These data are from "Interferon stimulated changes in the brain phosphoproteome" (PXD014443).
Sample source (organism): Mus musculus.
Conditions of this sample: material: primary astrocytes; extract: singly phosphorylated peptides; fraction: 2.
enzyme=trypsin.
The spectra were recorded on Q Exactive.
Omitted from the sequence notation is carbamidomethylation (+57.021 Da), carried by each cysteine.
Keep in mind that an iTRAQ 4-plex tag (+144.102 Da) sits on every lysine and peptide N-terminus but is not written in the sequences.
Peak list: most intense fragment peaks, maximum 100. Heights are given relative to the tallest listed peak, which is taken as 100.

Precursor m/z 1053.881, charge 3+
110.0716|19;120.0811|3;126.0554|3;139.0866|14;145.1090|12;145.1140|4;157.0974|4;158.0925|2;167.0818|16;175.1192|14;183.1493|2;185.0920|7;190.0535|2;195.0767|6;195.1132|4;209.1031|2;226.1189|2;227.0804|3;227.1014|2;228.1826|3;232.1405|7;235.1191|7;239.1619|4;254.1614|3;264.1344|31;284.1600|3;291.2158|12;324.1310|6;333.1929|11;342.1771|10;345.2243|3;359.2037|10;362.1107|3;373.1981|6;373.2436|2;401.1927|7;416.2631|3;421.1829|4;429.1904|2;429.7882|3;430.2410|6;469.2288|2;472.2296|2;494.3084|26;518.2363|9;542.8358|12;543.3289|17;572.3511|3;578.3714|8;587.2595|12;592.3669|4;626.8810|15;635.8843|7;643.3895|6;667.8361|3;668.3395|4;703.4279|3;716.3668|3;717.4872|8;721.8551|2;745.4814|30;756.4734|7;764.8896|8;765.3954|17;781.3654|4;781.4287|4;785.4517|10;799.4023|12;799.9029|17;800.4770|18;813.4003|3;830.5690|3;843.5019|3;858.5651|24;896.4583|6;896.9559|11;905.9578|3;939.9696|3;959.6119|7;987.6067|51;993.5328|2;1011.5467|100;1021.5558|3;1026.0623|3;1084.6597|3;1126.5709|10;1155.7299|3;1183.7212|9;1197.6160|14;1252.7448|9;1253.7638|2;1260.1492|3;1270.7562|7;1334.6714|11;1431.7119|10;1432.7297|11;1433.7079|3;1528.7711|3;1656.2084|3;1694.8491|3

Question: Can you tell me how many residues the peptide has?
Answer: Length: 27 residues.

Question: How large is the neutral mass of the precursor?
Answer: Neutral mass: 3158.621 Da; formula: (m/z − 1.00728) × 3.

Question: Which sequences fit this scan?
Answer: SLAGKLEPVSPPS(+79.97)PPHADPELELAPSR (prob. 0.99)

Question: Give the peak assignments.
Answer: 1011.5467 y9; 987.6067 b7; 745.4814 b5; 494.3084 b7++; 858.5651 b6; 110.0716 imm(H); 543.3289 y5; 799.9029 y15-H3PO4++ M+1; 167.0818 int(SP-H2O); 626.8810 b10-H2O++; 175.1192 y1; 1197.6160 y11; 542.8358 b8++; 799.4023 y15-H3PO4++; 145.1090 whole tag; 896.9559 y17-H3PO4++ M+1; 1334.6714 y12; 1126.5709 y10; 785.4517 y7; 342.1771 y3-NH3; 359.2037 y3; 1431.7119 y13; 518.2363 int(PPHAD); 1252.7448 b10-H2O; 1183.7212 b9; 764.8896 y14++; 717.4872 a5; 232.1405 b1; 635.8843 b10++; 235.1191 int(PH); 185.0920 int(SP); 1270.7562 b10; 959.6119 a7; 430.2410 y4; 896.4583 y17-H3PO4++; 324.1310 int(HAD); 421.1829 int(PHAD); 668.3395 y12++ M+1; 592.3669 b9++; 195.1132 int(PP); 157.0974 int(SP-CO); 1528.7711 y14; 345.2243 b2; 830.5690 a6; 1084.6597 b8; 1155.7299 a9; 362.1107 int(PPS(+79.97)); 1026.0623 b18-H3PO4++; 572.3511 int(GKLE); 416.2631 b3; 1694.8491 y16-H3PO4; 716.3668 y13++; 939.9696 y18-H3PO4++; 284.1600 int(PVS); 429.7882 b6++; 667.8361 y12++; 227.1014 int(EP); 158.0925 y1-NH3; 993.5328 y9-H2O; 209.1031 int(HA); 373.2436 b5++; 469.2288 int(PELE)

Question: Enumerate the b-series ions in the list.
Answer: b1, b2, b3, b5, b6, b7, b8, b9 and b10.